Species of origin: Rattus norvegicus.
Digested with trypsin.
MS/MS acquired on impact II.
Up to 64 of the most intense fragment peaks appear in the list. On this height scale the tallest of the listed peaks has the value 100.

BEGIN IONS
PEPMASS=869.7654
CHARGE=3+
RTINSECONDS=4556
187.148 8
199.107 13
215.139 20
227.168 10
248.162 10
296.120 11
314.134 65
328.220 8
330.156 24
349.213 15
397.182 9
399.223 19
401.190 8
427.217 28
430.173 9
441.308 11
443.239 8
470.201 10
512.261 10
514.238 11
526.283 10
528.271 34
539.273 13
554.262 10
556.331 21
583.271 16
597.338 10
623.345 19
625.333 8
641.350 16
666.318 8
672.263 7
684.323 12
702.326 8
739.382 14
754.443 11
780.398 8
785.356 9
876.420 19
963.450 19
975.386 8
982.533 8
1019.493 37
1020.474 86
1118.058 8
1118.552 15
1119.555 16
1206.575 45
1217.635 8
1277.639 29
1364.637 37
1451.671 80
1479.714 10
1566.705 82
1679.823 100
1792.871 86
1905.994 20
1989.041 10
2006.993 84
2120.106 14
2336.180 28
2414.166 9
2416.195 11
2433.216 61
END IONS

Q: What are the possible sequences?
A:
- SSPTDITILLDSSASVGSHNFETTK (99%)

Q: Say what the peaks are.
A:
int(PT): 199.107
int(IT): 215.139
y2: 248.162
int(PTD): 314.134
y3: 349.213
int(PTDI): 427.217
int(ITIL): 441.308
b6-H2O: 583.271
int(PTDITI): 641.350
b7-H2O: 684.323
b7: 702.326
y7: 876.420
y8: 963.450
y9: 1020.474
y21^2+: 1118.058
y21^2+ isotope: 1118.552
y10: 1119.555
y11: 1206.575
y13: 1364.637
y14: 1451.671
y15: 1566.705
y17: 1792.871
y19: 2006.993
y20: 2120.106
y22: 2336.180
y23-NH3: 2416.195
y23: 2433.216

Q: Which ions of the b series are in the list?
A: b7.

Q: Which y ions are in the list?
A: y2, y3, y7, y8, y9, y10, y11, y13, y14, y15, y17, y19, y20, y21, y22 and y23.